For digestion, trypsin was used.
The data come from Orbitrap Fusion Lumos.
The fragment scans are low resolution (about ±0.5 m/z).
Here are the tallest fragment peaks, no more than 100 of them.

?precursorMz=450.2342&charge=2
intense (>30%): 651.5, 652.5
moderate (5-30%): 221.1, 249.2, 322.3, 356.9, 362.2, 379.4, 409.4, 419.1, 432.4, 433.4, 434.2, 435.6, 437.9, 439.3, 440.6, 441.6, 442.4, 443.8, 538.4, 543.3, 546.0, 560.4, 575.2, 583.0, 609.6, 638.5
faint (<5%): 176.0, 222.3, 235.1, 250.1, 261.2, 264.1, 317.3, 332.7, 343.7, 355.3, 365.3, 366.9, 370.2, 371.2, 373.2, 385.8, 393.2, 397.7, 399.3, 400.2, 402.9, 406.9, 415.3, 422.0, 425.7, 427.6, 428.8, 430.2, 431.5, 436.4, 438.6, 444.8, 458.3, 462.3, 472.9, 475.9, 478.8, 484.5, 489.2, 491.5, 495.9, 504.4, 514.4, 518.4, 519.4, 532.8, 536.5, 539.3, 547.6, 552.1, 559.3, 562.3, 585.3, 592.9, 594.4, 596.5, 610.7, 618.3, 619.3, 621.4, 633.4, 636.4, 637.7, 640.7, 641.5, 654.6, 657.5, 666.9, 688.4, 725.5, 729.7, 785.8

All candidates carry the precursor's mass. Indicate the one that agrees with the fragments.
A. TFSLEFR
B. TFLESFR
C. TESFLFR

Pick B, TFLESFR.

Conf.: almost certain, 98%
Annotated peaks: 322.3 y2+; 409.4 y3+; 538.4 y4+; 651.5 y5+; 249.2 b2+; 362.2 b3+; 725.5 b6+; 633.4 y5-H2O+; 560.4 b5-H2O+; 221.1 a2+; 441.6 p-H2O++; 539.3 y4+ 13C; 652.5 y5+ 13C